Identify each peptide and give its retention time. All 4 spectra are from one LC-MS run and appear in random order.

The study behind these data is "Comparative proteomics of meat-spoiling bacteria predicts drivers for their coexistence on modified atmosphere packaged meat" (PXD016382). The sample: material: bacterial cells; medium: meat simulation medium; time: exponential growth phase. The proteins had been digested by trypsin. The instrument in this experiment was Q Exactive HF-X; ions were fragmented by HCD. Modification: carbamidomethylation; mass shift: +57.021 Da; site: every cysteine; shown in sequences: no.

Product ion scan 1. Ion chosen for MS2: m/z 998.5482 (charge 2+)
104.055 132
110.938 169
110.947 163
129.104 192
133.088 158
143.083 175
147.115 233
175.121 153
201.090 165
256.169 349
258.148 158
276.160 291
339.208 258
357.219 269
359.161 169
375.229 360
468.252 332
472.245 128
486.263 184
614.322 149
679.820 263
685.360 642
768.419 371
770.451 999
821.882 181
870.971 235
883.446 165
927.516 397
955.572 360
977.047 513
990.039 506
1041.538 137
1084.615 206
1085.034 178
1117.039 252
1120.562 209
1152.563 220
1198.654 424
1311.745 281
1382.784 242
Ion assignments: 129.104 = y1-H2O, 143.083 = b1, 147.115 = y1, 256.169 = b2, 258.148 = y2-H2O, 276.160 = y2, 339.208 = b3-H2O, 357.219 = b3, 359.161 = int. TEQ, 375.229 = y3, 468.252 = b4-H2O, 472.245 = int. LTEQ, 486.263 = b4, 614.322 = b5, 685.360 = b6, 770.451 = y7, 870.971 = y16 2+, 927.516 = y17 2+, 955.572 = y9, 990.039 = precursor-NH3 2+, 1041.538 = b9, 1084.615 = y10, 1198.654 = y11, 1311.745 = y12, 1382.784 = y13
Match: (carb)-VLTEQALNEGKPANIVEK (90%)
Recorded at 49.9 min

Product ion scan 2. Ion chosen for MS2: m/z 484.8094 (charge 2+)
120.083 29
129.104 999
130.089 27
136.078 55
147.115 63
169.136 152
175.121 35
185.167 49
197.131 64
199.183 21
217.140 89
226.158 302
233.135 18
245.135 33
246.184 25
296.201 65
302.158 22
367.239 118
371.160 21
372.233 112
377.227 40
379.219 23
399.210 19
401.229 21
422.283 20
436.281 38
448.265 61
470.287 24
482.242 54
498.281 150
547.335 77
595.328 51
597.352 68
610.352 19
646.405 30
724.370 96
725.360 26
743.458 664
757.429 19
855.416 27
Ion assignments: 129.104 = y1-H2O, 130.089 = y1-NH3, 147.115 = y1, 226.158 = b2, 246.184 = y2, 296.201 = int. PVV, 302.158 = int. VAM, 367.239 = int. PVVA, 372.233 = y7 2+, 377.227 = y3, 401.229 = int. VVAM, 422.283 = b4, 436.281 = y8 2+, 448.265 = y4, 498.281 = int. PVVAM, 547.335 = y5, 597.352 = int. PVVAMV, 646.405 = y6, 743.458 = y7
Match: PKPVVAMVK (99%)
Recorded at 41.8 min

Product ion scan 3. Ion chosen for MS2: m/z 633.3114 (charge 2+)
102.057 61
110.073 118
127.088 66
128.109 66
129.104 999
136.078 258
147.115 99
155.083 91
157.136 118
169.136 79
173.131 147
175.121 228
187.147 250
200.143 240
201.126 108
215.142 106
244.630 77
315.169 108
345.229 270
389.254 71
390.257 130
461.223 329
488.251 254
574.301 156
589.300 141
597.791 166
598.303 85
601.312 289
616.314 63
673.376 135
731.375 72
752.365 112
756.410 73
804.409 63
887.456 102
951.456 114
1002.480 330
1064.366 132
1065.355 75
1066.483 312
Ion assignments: 175.121 = y1, 200.143 = b2, 315.169 = b3, 345.229 = y3, 574.301 = y5, 597.791 = y10 2+, 601.312 = precursor-CH4SO 2+, 673.376 = y6, 804.409 = y7, 887.456 = y8-CH4SO, 951.456 = y8, 1002.480 = y9-CH4SO, 1066.483 = y9
Match: AKDM(ox)MVNDGIR (85%) / AKDMM(ox)VNDGIR (10%)
Recorded at 30.0 min

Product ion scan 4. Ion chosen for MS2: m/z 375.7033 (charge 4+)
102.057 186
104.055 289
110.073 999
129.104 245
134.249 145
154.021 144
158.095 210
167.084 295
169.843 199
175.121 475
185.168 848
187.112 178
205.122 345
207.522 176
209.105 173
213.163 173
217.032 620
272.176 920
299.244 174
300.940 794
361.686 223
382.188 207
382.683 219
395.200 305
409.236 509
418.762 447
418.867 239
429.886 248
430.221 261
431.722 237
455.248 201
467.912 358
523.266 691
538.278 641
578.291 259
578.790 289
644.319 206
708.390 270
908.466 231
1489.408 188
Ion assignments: 102.057 = Imm-E, 110.073 = Imm-H, 158.095 = y1-NH3, 175.121 = y1, 185.168 = a2, 205.122 = y3 2+, 209.105 = int. HA, 213.163 = b2, 272.176 = y2, 409.236 = y3, 429.886 = y11 3+, 430.221 = y11 3+ 13C, 523.266 = y9 2+, 538.278 = y4, 578.291 = y10-H2O 2+, 578.790 = y10-NH3 2+, 644.319 = y11 2+, 708.390 = y6, 908.466 = y8
Match: VLNQHAEGIEHPR (99%)
Recorded at 26.5 min